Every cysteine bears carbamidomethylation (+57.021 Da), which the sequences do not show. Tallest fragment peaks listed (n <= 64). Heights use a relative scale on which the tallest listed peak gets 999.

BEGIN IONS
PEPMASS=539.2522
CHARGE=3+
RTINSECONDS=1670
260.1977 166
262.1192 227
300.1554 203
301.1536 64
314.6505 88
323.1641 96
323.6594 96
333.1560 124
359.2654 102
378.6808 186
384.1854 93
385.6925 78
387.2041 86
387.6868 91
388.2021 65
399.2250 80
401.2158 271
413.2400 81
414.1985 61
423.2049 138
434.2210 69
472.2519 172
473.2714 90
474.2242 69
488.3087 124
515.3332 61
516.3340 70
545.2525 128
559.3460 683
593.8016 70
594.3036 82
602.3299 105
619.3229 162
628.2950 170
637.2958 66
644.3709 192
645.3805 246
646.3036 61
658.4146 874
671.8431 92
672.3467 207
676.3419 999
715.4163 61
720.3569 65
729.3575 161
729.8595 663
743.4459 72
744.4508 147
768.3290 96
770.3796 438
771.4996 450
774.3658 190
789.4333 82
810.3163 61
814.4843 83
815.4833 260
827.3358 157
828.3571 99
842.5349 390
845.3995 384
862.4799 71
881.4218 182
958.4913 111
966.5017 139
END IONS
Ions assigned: 401.2158 (y3), 472.2519 (y4), 619.3229 (y5), 676.3419 (y6), 789.4333 (y7), 827.3358 (b7), 384.1854 (y3-NH3), 301.1536 (y5-H2O(2+))
Interpretation: YSDFANEIGFAPER - probable, 90%
Formula: C73H102N18O24
Calculated mass: 1614.7314 Da
Intensity explained: 17%
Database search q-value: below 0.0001
Precursor neutral mass: 1614.735 Da
Residues whose order the peaks leave open: Y1-E7, P12-R14
Probably co-isolated: SKEEATQALVAEVLK [z=3] - 260.1977 (y2), 359.2654 (y3), 474.2242 (b4), 488.3087 (y4), 559.3460 (y5), 646.3036 (b6), 658.4146 (y6), 771.4996 (y7), 774.3658 (b7), 842.5349 (y8), 845.3995 (b8), 958.4913 (b9)

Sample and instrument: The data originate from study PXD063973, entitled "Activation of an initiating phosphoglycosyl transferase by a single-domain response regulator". Sample organism: Myxococcus xanthus DK 1622. Sample details: strain: DK1622 background; material: cells. Digested with trypsin. The spectra come from Orbitrap Exploris 480, and fragmentation was by HCD.